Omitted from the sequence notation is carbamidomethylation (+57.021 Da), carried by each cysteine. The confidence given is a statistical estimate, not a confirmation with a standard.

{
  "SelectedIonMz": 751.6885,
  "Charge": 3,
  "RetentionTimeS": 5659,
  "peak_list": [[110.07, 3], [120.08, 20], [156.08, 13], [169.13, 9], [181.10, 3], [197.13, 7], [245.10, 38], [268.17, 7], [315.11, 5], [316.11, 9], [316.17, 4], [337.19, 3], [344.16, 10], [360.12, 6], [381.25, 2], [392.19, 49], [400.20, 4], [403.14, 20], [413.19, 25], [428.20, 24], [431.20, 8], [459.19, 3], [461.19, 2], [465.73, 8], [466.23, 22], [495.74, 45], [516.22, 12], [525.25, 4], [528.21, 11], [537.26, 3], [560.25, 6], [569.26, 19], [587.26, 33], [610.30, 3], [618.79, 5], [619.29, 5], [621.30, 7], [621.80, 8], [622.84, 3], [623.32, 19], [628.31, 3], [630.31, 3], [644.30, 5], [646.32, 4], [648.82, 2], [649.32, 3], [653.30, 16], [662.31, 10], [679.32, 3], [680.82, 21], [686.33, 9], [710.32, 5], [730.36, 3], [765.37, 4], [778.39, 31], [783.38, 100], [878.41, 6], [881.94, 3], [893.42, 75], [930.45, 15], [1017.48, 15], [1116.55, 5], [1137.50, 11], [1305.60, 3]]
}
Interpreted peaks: y(1) +H = 156.08 | y(2) +C = 316.11 | y(3) +S = 403.14 | y(4) +L = 516.22 | y(5) +A = 587.26 | y(6) +V = 686.33 | y(7) +P = 783.38 | y(7)++ = 392.19 | y(8) +F = 930.45 | y(8)++ = 465.73 | y(9) +S = 1017.48 | y(10) +V = 1116.55 | y(12)++ +PM[+15.9949] = 680.82 | b(3) +LPG = 268.17 | b(4) +C = 428.20 | b(5) +P = 525.25 | b(7) +PG = 679.32 | b(8) +V = 778.39 | b(9) +D = 893.42 | b(11) +PM[+15.9949] = 1137.50 | y(7)-H2O = 765.37 | y(12)-CH4SO++ = 648.82 | b(13)-H2O = 1305.60 | a(4) = 400.20 | precursor-CH4SO+++ = 730.36 | int. PV-CO = 169.13 | int. PV = 197.13 | int. PM[+15.9949] = 245.10 | int. PGC = 315.11 | int. PM[+15.9949]V = 344.16 | int. DPM[+15.9949] = 360.12 | int. PVAL = 381.25 | int. PM[+15.9949]VS = 431.20 | int. VDPM[+15.9949] = 459.19 | int. PPGVD = 466.23 | int. PVALSC = 628.31 | imm. H = 110.07 | imm. F = 120.08 | y(12)-CH4SO++ 13C = 649.32
Putative peptide: LPGCPPGVDPM[+15.9949]VSFPVALSCH (prob. 85%); or LPGCPPGVDP[+15.9949]MVSFPVALSCH (prob. 15%)
Modified residues: oxidation on M11
Monoisotopic mass: 2252.0428 Da
Error: +0.4 ppm
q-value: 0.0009
Neutral mass: 2252.044 Da
Order not shown by the fragments: L1-G3, P6-G7, P10-M11

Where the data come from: Organism(s): Equus caballus. Sample details: material: pregnant mare serum gonadotropin product; product: company C. Proteins were proteolysed with trypsin. The instrument in this experiment was Q Exactive.